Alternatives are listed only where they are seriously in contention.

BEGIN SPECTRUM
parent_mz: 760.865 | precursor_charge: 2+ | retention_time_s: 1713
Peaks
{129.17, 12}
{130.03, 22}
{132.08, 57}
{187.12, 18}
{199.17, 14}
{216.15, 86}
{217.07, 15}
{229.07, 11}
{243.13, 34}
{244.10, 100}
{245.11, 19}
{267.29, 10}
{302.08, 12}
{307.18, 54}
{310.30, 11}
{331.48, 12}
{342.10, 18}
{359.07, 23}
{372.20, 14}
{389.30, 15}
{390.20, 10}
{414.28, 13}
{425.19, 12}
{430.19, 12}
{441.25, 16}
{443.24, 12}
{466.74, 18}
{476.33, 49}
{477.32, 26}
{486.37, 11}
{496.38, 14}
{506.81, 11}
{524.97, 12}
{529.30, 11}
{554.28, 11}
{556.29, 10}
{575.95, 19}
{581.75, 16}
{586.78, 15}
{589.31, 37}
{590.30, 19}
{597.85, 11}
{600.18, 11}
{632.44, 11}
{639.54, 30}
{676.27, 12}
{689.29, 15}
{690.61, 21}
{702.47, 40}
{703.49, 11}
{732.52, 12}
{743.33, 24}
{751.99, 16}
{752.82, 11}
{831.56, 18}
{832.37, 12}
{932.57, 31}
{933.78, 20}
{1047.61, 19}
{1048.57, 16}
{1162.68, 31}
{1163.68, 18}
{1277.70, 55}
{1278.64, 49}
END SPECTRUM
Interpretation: GWDDDTELISNKK (confidence 99%)
Intensity explained: 50%; Bond coverage: 9 of 12; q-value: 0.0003; Source protein: Outer membrane efflux protein (Ccel_3395, B8I1P8); Stretches of unproven order: N11-K13
Annotation: 244.10 (b2) | 216.15 (a2) | 1277.70 (y11) | 1278.64 (y11 M+1) | 476.33 (y4) | 702.47 (y6) | 589.31 (y5 or b5) | 1162.68 (y10) | 932.57 (y8) | 639.54 (y11^2) | 359.07 (b3) | 1047.61 (y9) | 831.56 (y7) | 1163.68 (y10 M+1) | 1048.57 (y9 M+1) | 581.75 (y10^2) | 751.99 (p-H2O^2) | 389.30 (y3) | 832.37 (y7 M+1) | 129.17 (y1-H2O) | 732.52 (y12^2) | 703.49 (y6 M+1)

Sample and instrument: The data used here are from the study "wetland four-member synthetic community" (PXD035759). The sample: organism: Ruminiclostridium cellulolyticum + Desulfovibrio vulgaris + Methanospirillum hungatei + Methanosaeta concilii; strain: H10 + Hildenborough + JF-1 + GP6; material: cells (quad-culture cell pellet); medium: modified VM medium with 10 g/L cellulose. Protease for the digest: trypsin. Note that the data were acquired on LTQ Orbitrap Elite with HCD fragmentation. The fragment scans are low resolution (about ±0.5 m/z).